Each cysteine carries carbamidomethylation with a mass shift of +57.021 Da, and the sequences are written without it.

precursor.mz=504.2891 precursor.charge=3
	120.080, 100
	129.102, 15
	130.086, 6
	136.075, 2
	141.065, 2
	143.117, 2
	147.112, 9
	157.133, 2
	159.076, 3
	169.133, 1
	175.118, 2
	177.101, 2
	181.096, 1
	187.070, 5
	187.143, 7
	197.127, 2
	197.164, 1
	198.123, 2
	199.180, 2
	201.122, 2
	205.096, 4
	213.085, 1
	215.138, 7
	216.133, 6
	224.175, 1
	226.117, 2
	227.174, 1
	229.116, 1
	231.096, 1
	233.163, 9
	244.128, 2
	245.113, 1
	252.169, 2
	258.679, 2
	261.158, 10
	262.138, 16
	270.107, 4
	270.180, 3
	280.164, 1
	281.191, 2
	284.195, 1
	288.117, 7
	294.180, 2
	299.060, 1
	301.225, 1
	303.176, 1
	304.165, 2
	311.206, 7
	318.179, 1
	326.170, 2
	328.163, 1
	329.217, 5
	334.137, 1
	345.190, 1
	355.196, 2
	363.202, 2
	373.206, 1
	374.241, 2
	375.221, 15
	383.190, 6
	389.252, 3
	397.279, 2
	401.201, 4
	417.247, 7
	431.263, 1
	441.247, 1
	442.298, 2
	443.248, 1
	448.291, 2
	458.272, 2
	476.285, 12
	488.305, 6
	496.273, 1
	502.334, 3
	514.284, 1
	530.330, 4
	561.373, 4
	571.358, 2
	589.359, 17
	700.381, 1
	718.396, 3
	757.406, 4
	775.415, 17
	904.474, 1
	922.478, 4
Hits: {"SKLFIFGETLLDK": 0.99}
Intensity explained: 79%
Bond coverage: 10 of 12
Neutral mass: 1509.845 Da
Residues the ladder does not order: S1-K2, E8-T9
Matched peaks: 120.080 imm F | 129.102 y1-H2O | 130.086 y1-NH3 | 147.112 y1 | 159.076 GE-CO internal | 177.101 FG-CO internal | 187.070 GE internal | 187.143 TL-CO internal | 197.127 TL-H2O internal | 198.123 b2-H2O | 199.180 LL-CO internal | 201.122 LD-CO internal | 205.096 FG internal | 213.085 ET-H2O internal | 215.138 TL internal | 216.133 b2 | 227.174 LL internal | 229.116 LD internal | 231.096 ET internal | 233.163 LF-CO internal | 244.128 y2-H2O | 245.113 y2-NH3 | 261.158 LF internal | 262.138 y2 | 270.107 GET-H2O internal | 288.117 GET internal | 301.225 a3 | 311.206 b3-H2O | 318.179 IFG internal | 329.217 b3 | 334.137 FGE internal | 374.241 LFI internal | 375.221 y3 | 389.252 KLF internal | 401.201 GETL internal | 443.248 TLLD internal | 448.291 a4 | 458.272 b4-H2O | 476.285 b4 | 488.305 y4 | 502.334 KLFI internal | 571.358 b5-H2O | 700.381 y6-H2O | 718.396 y6 | 757.406 y7-H2O | 775.415 y7 | 904.474 y8-H2O | 922.478 y8

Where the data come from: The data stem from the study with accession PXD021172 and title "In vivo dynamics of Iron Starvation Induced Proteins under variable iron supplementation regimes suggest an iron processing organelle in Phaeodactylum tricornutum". Material from Phaeodactylum tricornutum was analysed. Proteins were proteolysed with trypsin. The data come from Q Exactive Plus.